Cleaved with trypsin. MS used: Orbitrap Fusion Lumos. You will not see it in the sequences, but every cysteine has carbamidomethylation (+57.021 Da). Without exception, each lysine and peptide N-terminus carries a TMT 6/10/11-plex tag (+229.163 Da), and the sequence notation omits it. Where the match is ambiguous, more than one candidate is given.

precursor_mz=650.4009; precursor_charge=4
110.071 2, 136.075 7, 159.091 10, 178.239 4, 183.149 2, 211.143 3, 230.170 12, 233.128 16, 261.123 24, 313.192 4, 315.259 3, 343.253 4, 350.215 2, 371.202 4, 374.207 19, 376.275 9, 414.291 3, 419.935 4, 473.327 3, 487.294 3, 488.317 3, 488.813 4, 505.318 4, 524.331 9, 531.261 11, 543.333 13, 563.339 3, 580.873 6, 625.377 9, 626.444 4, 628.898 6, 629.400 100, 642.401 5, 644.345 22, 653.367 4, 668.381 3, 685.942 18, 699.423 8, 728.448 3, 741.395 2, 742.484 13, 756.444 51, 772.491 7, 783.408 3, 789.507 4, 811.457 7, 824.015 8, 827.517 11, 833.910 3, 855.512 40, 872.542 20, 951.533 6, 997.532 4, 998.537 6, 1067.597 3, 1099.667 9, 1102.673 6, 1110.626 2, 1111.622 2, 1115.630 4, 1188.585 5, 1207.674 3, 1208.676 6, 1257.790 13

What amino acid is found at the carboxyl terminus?
Residue: lysine (K).

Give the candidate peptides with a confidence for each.
#1 IAEVGGVPYLLPLANKEK 0.99

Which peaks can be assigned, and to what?
376.275 -> y1 | 505.318 -> y2 | 488.813 -> y4^2 | 524.331 -> y5^2 | 580.873 -> y6^2 | 1257.790 -> y7 | 629.400 -> y7^2 | 419.935 -> y7^3 | 685.942 -> y8^2 | 742.484 -> y9^2 | 824.015 -> y10^2 | 872.542 -> y11^2 | 343.253 -> b1 | 414.291 -> b2 | 543.333 -> b3 | 642.401 -> b4 | 699.423 -> b5 | 756.444 -> b6 | 855.512 -> b7 | 1115.630 -> b9 | 315.259 -> a1 | 728.448 -> a6 | 827.517 -> a7 | 183.149 -> LP-28 internal | 211.143 -> LP internal | 233.128 -> PY-28 internal | 261.123 -> PY internal | 374.207 -> PYL internal | 487.294 -> PYLL internal | 136.075 -> Imm-Y | 230.170 -> tag ion